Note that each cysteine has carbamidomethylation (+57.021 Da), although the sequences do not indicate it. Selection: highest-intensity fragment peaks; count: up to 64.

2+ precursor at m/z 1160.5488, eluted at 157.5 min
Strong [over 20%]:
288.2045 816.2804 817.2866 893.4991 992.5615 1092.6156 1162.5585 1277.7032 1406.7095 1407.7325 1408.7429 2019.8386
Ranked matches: unidentified
Precursor neutral mass: 2319.083 Da

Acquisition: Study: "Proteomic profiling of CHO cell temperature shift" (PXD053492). Sample origin: Cricetulus griseus. The sample: strain: CHO-K1 (monoclonal antibody producing); material: cells; medium: SFM-II; treatment: 37 °C (no shift). For digestion, trypsin was used. The measurements used Orbitrap Eclipse as the mass spectrometer and HCD for fragmentation.